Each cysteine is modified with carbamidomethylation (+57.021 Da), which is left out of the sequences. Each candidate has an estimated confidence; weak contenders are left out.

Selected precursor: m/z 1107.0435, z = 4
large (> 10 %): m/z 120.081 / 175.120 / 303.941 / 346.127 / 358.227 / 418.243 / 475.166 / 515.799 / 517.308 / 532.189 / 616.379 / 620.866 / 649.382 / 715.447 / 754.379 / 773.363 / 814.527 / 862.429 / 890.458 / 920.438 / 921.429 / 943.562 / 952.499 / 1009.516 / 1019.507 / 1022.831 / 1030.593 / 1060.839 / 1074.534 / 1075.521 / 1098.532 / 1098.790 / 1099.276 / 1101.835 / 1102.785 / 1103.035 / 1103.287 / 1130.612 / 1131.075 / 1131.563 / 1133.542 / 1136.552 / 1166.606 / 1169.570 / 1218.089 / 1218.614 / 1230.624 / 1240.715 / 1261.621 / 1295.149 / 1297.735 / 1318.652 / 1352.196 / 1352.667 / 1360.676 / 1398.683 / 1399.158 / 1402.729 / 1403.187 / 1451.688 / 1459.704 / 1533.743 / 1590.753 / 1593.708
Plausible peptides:
  [+42.0106]-SSEEGKLFVGGLNFNTDEQALEDHFSSFGPISEVVVVKDR (confidence 0.99)
Modified residues: acetylation on the N-terminus; Calculated mass: 4424.1448 Da; Share of listed intensity explained: 53%; Bonds covered: 20 of 39; From protein: RNA-binding protein 3 (Rbm3, O89086); Order not shown by the fragments: S1-E3, K6-L7, L12-N13, N15-E22, D23-F28, P30-I31, K38-D39
Annotation: 120.081: imm F, 175.120: y(1), 346.127: b(3), 358.227: y(6)²⁺, 418.243: y(3), 475.166: b(4), 515.799: y(9)²⁺, 517.308: y(4), 532.189: b(5), 616.379: y(5), 620.866: y(11)²⁺, 649.382: y(12)²⁺, 715.447: y(6), 754.379: b(14)²⁺, 773.363: b(7), 814.527: y(7), 920.438: b(8), 943.562: y(8), 1009.516: y(18)²⁺, 1019.507: b(9), 1030.593: y(9), 1102.785: precursor-NH3⁴⁺, 1103.035: precursor-NH3⁴⁺ 13C, 1103.287: precursor-NH3⁴⁺ 13C2, 1133.542: b(11), 1240.715: y(11), 1297.735: y(12), 1360.676: b(13), 1459.704: y(26)²⁺

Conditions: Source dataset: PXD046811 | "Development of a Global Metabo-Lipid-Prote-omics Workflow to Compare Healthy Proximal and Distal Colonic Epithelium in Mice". Sampled organism(s): Mus musculus. Sample details: genotype: wild type; health: healthy. The digestion used trypsin. How were the spectra acquired? On Q Exactive HF-X, using HCD.